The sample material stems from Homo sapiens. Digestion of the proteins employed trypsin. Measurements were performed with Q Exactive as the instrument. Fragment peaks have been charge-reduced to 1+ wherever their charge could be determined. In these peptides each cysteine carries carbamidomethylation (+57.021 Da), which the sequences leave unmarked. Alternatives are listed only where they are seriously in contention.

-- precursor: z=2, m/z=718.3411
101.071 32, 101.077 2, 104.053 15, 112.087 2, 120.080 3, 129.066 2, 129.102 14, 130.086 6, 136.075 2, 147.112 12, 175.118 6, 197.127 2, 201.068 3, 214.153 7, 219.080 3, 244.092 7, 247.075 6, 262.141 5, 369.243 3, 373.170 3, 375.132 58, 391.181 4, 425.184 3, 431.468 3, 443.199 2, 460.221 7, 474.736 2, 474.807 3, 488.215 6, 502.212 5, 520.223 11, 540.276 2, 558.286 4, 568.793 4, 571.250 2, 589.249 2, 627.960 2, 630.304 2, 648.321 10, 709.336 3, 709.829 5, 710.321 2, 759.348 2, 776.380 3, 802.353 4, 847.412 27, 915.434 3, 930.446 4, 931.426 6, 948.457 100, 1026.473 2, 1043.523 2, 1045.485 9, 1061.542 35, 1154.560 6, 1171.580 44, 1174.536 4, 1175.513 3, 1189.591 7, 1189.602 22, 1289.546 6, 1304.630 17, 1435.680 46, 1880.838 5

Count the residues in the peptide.
Residues: 12.

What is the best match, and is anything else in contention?
1) MDQITAQKEEDK (99%)

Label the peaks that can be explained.
101.071 [Q immonium]; 104.053 [M immonium]; 129.102 [y1-18]; 130.086 [y1-17]; 147.112 [y1]; 219.080 [a2]; 244.092 [internal-DQ]; 247.075 [b2]; 262.141 [y2]; 373.170 [y3-18]; 375.132 [b3]; 391.181 [y3]; 460.221 [a4]; 474.736 [y8^2+]; 488.215 [b4]; 502.212 [y4-18]; 520.223 [y4]; 571.250 [b5-18]; 630.304 [y5-18]; 648.321 [y5]; 709.336 [precursor-18^2+]; 709.829 [precursor-17^2+]; 759.348 [y6-17]; 776.380 [y6]; 847.412 [y7]; 930.446 [y8-18]; 931.426 [y8-17]; 948.457 [y8]; 1043.523 [y9-18]; 1045.485 [b9]; 1061.542 [y9]; 1171.580 [y10-18]; 1174.536 [b10]; 1189.602 [y10]; 1304.630 [y11]